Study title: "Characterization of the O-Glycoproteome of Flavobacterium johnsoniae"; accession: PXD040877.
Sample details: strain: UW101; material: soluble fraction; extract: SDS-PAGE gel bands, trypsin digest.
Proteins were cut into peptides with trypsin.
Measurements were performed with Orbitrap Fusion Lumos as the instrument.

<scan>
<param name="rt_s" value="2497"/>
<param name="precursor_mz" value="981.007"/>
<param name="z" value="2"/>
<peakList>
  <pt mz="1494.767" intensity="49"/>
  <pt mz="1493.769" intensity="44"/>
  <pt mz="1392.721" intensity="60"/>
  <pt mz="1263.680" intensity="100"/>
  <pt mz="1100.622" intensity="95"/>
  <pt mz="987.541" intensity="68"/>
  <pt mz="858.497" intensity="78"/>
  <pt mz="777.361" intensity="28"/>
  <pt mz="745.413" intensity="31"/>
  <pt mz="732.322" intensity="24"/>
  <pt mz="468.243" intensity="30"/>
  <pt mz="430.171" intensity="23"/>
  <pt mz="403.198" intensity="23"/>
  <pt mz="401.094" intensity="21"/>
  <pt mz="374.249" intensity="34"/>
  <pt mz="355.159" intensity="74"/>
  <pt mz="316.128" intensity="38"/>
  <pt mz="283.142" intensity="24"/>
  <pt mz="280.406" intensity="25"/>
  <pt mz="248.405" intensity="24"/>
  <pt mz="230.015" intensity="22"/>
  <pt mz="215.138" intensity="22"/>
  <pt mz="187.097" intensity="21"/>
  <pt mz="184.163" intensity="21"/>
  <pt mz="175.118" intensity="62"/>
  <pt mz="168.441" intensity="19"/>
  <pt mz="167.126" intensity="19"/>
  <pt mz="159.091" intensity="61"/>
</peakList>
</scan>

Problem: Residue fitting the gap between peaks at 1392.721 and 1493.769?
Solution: The spacing comes out at 101.048. That corresponds to threonine (T), residue mass 101.048.

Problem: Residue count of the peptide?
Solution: Length: 16 residues.

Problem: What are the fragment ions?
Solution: y1 = 175.118, y3 = 374.249, y6 = 745.413, y7 = 858.497, y8 = 987.541, y9 = 1100.622, y10 = 1263.680, y11 = 1392.721, y12 = 1493.769, b3 = 355.159, b4 = 468.243, int(LT) = 215.138, y12 13C = 1494.767

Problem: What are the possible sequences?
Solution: (-17.03)-QKDLTEYLELLEEAKR
Certainty: very high, 99%

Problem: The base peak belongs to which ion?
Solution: m/z 1263.680 is labelled y10, which refers to the last 10 residues (YLELLEEAKR), charge 1+.

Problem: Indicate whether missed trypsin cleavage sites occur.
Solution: missed=2; after K2 and K15.